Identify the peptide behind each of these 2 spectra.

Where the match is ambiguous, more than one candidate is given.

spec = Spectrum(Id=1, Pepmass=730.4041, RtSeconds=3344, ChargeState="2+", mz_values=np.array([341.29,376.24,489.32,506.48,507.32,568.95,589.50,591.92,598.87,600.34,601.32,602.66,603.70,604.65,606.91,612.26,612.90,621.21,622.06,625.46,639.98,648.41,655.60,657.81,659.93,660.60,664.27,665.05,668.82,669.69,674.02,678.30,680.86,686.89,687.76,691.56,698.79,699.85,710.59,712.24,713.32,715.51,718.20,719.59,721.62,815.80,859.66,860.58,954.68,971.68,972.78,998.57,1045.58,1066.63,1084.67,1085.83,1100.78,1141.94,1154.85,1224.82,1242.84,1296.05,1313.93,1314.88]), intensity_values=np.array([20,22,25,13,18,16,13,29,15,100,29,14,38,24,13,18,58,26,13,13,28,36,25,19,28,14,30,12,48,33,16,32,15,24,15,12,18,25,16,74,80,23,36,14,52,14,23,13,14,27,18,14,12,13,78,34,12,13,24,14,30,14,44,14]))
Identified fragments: 376.24 [y4], 489.32 [y5], 602.66 [y6], 859.66 [y8], 971.68 [b9], 1084.67 [b10], 1242.84 [b12], 1313.93 [b13], 1066.63 [b10-H2O], 1224.82 [b12-H2O], 954.68 [b9-NH3 or y9-H2O], 721.62 [prec-H2O(2+)], 860.58 [y8 isotope], 1085.83 [b10 isotope], 1314.88 [b13 isotope]
Candidate: ELSGTIKEILGTAQ - firm, 99%

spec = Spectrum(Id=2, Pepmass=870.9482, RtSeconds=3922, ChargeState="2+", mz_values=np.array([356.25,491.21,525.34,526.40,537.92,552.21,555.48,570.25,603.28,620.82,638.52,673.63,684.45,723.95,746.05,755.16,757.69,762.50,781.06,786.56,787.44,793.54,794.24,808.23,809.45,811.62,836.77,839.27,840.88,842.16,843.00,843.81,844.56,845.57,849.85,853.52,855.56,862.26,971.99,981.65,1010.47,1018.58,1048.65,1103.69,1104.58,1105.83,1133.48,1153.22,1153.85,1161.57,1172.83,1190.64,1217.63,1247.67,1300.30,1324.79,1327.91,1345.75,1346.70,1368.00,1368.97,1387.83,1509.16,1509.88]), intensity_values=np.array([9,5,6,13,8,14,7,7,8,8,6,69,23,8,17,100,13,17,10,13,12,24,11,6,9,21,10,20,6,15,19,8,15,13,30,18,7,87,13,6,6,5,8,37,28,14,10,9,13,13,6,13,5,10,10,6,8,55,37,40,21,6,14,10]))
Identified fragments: 525.34 [y4], 638.52 [y5], 356.25 [b5], 552.21 [b7], 1103.69 [b12], 1345.75 [b14], 844.56 [b9-H2O], 862.26 [prec-H2O(2+)], 1104.58 [b12 isotope], 1346.70 [b14 isotope]
Candidate: VGAGAPVYM[Oxidation]AAVLEYLT - good, 90%; or VGAGAP[Oxidation]VYMAAVLEYLT - speculative, 5%
The site of the modification is ambiguous.

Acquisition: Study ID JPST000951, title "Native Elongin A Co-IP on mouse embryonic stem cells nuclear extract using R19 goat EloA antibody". The sample material stems from Mus musculus. Co-immunoprecipitation mass spectrometry was used to identify proteins associated with native Elongin A in mouse embryonic stem cell nuclear extract. Pull-downs with an anti-Elongin A antibody from wild-type cells were compared with the same pull-down from Elongin A null cells as a negative control, and each pull-down was cut into 5 gel sections. Sample details: strain: embryonic stem cells; material: nuclear extract; genotype: wild type; treatment: anti-Elongin A antibody pull-down; extract: co-immunoprecipitation, in-gel trypsin digest. Proteins were cut into peptides with trypsin. Spectra were recorded on LTQ Orbitrap Velos using CID fragmentation. Fragment tolerance: 0.5 m/z.